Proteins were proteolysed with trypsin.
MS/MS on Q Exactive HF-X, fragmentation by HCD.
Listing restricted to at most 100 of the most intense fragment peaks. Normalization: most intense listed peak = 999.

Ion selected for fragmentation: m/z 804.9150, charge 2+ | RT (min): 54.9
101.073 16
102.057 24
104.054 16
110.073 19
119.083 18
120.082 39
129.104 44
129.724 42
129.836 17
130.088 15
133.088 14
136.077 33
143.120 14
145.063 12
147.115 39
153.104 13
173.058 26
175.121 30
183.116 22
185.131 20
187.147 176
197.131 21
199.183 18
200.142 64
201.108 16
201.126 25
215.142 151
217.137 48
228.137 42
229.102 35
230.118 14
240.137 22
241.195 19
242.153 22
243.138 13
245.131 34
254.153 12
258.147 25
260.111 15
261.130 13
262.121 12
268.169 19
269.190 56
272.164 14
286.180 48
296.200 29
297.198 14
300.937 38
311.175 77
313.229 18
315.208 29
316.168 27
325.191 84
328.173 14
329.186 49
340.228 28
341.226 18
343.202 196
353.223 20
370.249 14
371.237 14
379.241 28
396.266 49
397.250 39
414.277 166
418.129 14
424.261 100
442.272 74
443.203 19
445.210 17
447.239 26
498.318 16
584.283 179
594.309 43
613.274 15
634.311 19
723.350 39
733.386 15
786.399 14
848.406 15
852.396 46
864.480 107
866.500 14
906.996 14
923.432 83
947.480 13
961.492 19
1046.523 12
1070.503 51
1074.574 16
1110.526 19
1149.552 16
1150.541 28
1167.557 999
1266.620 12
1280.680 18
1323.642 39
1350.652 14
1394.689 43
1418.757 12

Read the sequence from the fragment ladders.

At charge 2+, a precursor m/z of 804.9150 gives a neutral mass of 1607.815 Da.

The y series is read from the C-terminus and starts from water plus a proton (19.018):
y1 175.121: +156.103 = R
y? 447.239: +272.118 = an unread stretch
y? 594.309: +147.070 = F
y? 723.350: +129.041 = E
y? 852.396: +129.046 = E
y? 923.432: +71.036 = A
y? 1070.503: +147.071 = F
y? 1167.557: +97.054 = P
y? 1266.620: +99.063 = V
y? 1323.642: +57.022 = G
y? 1394.689: +71.047 = A
Mass difference, last y ion to MH+: 214.13 = a gap (could be L/I + T, in either order)

Take a proton (1.007) as the start and read the b series from the N-terminus:
b2 215.142: +214.135 = a gap (could be L/I + T, in either order)
b3 286.180: +71.038 = A
b4 343.202: +57.022 = G
b5 442.272: +99.070 = V

These steps get as far as [214.135]AGVPFAEEF[272.118]R, leaving the gaps open.

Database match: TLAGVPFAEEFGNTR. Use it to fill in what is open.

214.135: TL, 214.132 by calculation
272.118: GNT, 272.112 by calculation
Peptide mass: 1607.794 Da (calculated).

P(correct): 99%
Matched peaks:
102.057: E immonium
120.082: F immonium
175.121: y1
185.131: int. LA
187.147: a2
197.131: b2-H2O
215.142: b2
217.137: int. PF-CO
228.137: int. AGV
242.153: int. LAG
245.131: int. PF
254.153: int. GVP
268.169: b3-H2O
286.180: b3
315.208: a4
316.168: int. PFA
325.191: b4-H2O
341.226: int. LAGV
343.202: b4
414.277: a5
424.261: b5-H2O
442.272: b5
447.239: y4
584.283: y10++
594.309: y5
723.350: y6
852.396: y7
923.432: y8
1070.503: y9
1149.552: y10-H2O
1150.541: y10-NH3
1167.557: y10
1266.620: y11
1323.642: y12
1394.689: y13